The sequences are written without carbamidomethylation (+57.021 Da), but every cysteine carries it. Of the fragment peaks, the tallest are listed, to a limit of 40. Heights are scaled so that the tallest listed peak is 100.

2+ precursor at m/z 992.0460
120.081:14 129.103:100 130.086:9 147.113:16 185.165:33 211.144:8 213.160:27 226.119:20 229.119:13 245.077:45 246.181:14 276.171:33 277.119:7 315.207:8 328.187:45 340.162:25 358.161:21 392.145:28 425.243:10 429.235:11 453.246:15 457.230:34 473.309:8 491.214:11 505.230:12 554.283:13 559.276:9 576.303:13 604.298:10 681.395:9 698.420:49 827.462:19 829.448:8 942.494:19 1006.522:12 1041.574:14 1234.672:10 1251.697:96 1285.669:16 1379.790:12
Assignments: 147.113 = y1 +K, 246.181 = y2 +V, 473.309 = y4 +NL, 698.420 = y6 +PQ, 827.462 = y7 +E, 942.494 = y8 +D, 1251.697 = y11 +PLV, 1379.790 = y12 +K, 213.160 = b2 +VL, 328.187 = b3 +D, 457.230 = b4 +E, 604.298 = b5 +F, 829.448 = b7 +KP, 1285.669 = b11, 129.103 = y1-H2O, 130.086 = y1-NH3, 681.395 = y6-NH3, 1234.672 = y11-NH3, 185.165 = a2, 429.235 = a4, 576.303 = a5, 211.144 = internal PL, 226.119 = internal PQ, 229.119 = internal LD, 245.077 = internal DE, 276.171 = internal FK, 277.119 = internal EF, 340.162 = internal PQN, 358.161 = internal LDE, 392.145 = internal DEF, 425.243 = internal PLVD, 453.246 = internal PQNL, 505.230 = internal LDEF, 554.283 = internal PLVDE, 120.081 = immonium F
Ranked matches:
#1 VLDEFKPLVDEPQNLVK 0.99
Modifications: none
Molecular formula: C91H147N21O28
Precursor error: +2.5 ppm

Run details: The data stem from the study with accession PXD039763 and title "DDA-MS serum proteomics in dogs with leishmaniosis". The biological material was derived from Canis lupus familiaris. Conditions of this sample: material: serum; extract: SCX elution 100 mM NH4HCO3. Protease for the digest: trypsin. Analysis was carried out on Q Exactive.